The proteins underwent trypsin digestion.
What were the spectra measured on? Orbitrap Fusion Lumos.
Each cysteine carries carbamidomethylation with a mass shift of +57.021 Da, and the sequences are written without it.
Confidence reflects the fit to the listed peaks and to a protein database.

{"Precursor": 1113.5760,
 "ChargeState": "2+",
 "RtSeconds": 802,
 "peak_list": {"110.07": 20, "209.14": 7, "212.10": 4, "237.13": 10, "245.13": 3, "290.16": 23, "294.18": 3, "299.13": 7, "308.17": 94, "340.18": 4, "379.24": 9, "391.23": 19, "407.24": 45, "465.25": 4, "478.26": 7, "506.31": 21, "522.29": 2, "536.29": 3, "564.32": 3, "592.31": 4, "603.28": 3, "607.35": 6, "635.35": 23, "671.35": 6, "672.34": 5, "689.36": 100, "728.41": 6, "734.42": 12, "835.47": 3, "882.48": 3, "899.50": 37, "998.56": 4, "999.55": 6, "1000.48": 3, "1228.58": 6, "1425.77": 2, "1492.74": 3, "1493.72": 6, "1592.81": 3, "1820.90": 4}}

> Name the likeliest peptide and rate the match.
* GLHVVEVTYDDVPIPNSPFK	firm, 99%

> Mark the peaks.
- 110.07: imm. H
- 209.14: internal-HV-CO
- 212.10: internal-PN
- 237.13: internal-HV
- 245.13: internal-PF
- 290.16: b3-H2O
- 299.13: internal-PNS
- 308.17: b3
- 379.24: a4
- 391.23: y3
- 407.24: b4
- 465.25: internal-HVVE
- 478.26: y4
- 506.31: b5
- 592.31: y5
- 607.35: a6
- 635.35: b6
- 671.35: y6-H2O
- 689.36: y6
- 734.42: b7
- 835.47: b8
- 882.48: y8-NH3
- 899.50: y8
- 998.56: y9
- 1228.58: b11